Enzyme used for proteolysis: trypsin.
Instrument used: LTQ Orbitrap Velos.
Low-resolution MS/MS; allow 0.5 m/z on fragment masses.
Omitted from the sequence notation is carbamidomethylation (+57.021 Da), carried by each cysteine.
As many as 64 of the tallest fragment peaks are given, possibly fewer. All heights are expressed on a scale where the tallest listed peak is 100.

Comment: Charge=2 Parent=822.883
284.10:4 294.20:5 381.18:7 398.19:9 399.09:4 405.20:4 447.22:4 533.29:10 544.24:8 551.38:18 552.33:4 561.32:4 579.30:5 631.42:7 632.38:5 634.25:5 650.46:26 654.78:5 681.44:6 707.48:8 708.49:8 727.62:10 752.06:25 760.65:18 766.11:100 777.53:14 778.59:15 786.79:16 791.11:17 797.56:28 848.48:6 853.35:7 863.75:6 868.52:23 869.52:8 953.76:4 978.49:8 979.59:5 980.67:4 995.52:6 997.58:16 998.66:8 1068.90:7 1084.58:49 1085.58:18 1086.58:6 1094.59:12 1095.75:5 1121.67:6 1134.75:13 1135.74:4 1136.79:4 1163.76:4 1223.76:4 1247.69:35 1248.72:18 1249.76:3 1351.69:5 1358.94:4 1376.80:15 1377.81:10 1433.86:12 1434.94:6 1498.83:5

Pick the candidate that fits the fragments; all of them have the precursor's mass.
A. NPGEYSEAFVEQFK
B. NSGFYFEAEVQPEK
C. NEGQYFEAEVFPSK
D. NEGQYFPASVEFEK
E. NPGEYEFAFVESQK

It's A: NPGEYSEAFVEQFK.

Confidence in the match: 99%
Peak identities: 294.20 y2, 551.38 y4, 650.46 y5, 797.56 y6, 868.52 y7, 997.58 y8, 1084.58 y9, 1247.69 y10, 1376.80 y11, 1433.86 y12, 766.11 y13 2+, 398.19 b4, 561.32 b5, 777.53 b7, 848.48 b8, 995.52 b9, 1094.59 b10, 1223.76 b11, 1351.69 b12, 1498.83 b13, 708.49 y12-H2O 2+, 381.18 b4-NH3, 544.24 b5-NH3, 631.42 b6-NH3, 978.49 b9-NH3, 533.29 a5, 552.33 y4 isotope, 869.52 y7 isotope, 998.66 y8 isotope, 1085.58 y9 isotope, 1095.75 b10 isotope, 1248.72 y10 isotope, 1377.81 y11 isotope, 1434.94 y12 isotope